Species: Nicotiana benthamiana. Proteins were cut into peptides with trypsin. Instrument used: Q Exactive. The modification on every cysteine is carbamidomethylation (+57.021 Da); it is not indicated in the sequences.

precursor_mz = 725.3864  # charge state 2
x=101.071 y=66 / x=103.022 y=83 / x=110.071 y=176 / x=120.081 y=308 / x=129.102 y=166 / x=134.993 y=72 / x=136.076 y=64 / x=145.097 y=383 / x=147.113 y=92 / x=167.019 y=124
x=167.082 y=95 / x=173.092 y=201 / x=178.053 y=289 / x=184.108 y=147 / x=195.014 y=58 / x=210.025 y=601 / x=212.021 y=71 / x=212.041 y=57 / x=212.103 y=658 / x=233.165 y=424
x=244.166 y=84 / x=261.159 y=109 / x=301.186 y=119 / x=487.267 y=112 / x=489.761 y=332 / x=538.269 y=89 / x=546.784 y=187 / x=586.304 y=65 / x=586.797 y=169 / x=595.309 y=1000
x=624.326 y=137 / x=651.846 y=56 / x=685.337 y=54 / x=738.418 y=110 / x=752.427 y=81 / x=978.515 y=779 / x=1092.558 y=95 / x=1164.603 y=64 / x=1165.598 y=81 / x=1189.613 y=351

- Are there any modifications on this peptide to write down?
  No, none.

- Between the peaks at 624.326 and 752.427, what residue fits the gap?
  Delta = 128.101; match: lysine (K) (residue mass 128.095).

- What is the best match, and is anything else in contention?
  FLPNPEKHWGPK
Chance of being right: 99%

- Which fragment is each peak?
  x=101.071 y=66 [?] / x=103.022 y=83 [?] / x=110.071 y=176 [imm. H] / x=120.081 y=308 [imm. F] / x=129.102 y=166 [y1-H2O] / x=134.993 y=72 [?] / x=136.076 y=64 [?] / x=145.097 y=383 [?] / x=147.113 y=92 [y1] / x=167.019 y=124 [?]
x=167.082 y=95 [?] / x=173.092 y=201 [?] / x=178.053 y=289 [?] / x=184.108 y=147 [internal-PN-CO] / x=195.014 y=58 [?] / x=210.025 y=601 [?] / x=212.021 y=71 [?] / x=212.041 y=57 [?] / x=212.103 y=658 [internal-PN] / x=233.165 y=424 [a2]
x=244.166 y=84 [y2] / x=261.159 y=109 [b2] / x=301.186 y=119 [y3] / x=487.267 y=112 [y4] / x=489.761 y=332 [y8^2+] / x=538.269 y=89 [y9-NH3^2+] / x=546.784 y=187 [y9^2+] / x=586.304 y=65 [y10-H2O^2+] / x=586.797 y=169 [y10-NH3^2+] / x=595.309 y=1000 [y10^2+]
x=624.326 y=137 [y5] / x=651.846 y=56 [y11^2+] / x=685.337 y=54 [?] / x=738.418 y=110 [?] / x=752.427 y=81 [y6] / x=978.515 y=779 [y8] / x=1092.558 y=95 [y9] / x=1164.603 y=64 [?] / x=1165.598 y=81 [?] / x=1189.613 y=351 [y10]

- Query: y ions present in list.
  y1, y2, y3, y4, y5, y6, y8, y9, y10 and y11.

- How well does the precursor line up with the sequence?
  Expected m/z 725.3855; deviation +1.2 ppm.

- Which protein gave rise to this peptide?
  tRNA (guanine(26)-N(2))-dimethyltransferase (LOC104248195, A0A1U7YF24, Nicotiana sylvestris), residues 534 to 545 (not unique: other genes encoding it, 1).